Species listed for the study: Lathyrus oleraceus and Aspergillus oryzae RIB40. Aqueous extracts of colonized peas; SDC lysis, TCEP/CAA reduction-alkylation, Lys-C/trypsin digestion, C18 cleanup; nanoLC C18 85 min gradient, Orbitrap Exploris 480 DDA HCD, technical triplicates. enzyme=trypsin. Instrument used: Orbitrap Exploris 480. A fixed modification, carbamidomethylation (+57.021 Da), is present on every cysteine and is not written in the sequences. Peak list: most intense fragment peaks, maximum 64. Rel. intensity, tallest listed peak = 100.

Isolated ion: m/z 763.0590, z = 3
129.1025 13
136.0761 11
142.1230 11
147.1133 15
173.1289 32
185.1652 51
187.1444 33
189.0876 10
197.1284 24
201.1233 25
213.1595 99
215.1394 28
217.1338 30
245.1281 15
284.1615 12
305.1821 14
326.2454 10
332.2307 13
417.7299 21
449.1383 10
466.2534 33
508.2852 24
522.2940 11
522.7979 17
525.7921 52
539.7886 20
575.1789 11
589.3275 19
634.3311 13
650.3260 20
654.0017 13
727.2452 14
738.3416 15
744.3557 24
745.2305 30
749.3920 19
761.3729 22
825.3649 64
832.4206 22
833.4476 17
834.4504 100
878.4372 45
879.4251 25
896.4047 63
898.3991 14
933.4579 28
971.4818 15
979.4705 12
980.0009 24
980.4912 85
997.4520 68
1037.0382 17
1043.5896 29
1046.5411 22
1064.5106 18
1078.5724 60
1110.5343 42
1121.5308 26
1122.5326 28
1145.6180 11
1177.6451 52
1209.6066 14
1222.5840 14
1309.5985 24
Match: SIAVHPTQPFVLTASDDM[+15.9949]TIK
Confidence in the match: 99%
Alternative assignments: n/a
Elemental formula: C101H163N25O33S | Theoretical neutral mass: 2286.1566 Da | Backbone bonds with an ion: 11 of 20 | Protein match: Coatomer subunit beta' (AO090011000577, Q2U058) | Residues: 102-122 | Observed mass: 2286.155 Da
Interpreted peaks:
  834.4504 b8
  997.4520 y9
  825.3649 y7
  896.4047 y8
  1078.5724 b10
  1177.6451 b11
  1110.5343 y10
  466.2534 b9++
  173.1289 a2
  933.4579 y9-CH4SO
  201.1233 b2
  508.2852 b5
  1046.5411 y10-CH4SO
  761.3729 y7-CH4SO
  417.7299 b8++
  539.7886 b10++
  589.3275 b11++
  147.1133 y1
  738.3416 y6
  1209.6066 y11
  129.1025 y1-H2O